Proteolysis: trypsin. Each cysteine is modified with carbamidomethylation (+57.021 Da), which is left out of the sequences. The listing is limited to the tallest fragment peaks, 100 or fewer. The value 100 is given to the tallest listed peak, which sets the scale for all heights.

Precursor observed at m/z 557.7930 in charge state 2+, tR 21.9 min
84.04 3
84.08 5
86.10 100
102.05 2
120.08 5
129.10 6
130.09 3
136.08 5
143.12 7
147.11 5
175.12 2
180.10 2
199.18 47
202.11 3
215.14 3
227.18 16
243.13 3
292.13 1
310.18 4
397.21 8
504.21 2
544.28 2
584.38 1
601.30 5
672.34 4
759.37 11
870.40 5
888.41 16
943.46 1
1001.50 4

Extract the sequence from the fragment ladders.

The precursor m/z of 557.7930 at charge 2+ translates to a neutral mass of 1113.571 Da.

y ladder, read from the C-terminal end, beginning with water plus a proton (19.018):
y1 147.11: +128.09 = K
y2 310.18: +163.07 = Y
y3 397.21: +87.03 = S
y4 544.28: +147.07 = F
y5 601.30: +57.02 = G
y6 672.34: +71.04 = A
y7 759.37: +87.03 = S
y8 888.41: +129.04 = E
y9 1001.50: +113.09 = L/I
Last y ion to whole peptide (MH+): 113.08 = L/I

Assigned peptide LLESAGFSYK, theoretical mass 1113.571 Da. Note that the steps do not separate L from I.

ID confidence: firm, 99%
Marked peaks:
* 86.10 = Imm-L/I
* 199.18 = a2
* 888.41 = y8
* 227.18 = b2
* 759.37 = y7
* 397.21 = y3
* 129.10 = y1-H2O
* 120.08 = Imm-F
* 601.30 = y5
* 147.11 = y1
* 136.08 = Imm-Y
* 84.08 = Imm-K-NH3
* 870.40 = y8-H2O
* 672.34 = y6
* 1001.50 = y9
* 310.18 = y2
* 130.09 = y1-NH3
* 243.13 = internal LE
* 84.04 = Imm-E-H2O
* 215.14 = internal LE-CO
* 102.05 = Imm-E
* 544.28 = y4
* 292.13 = internal GFS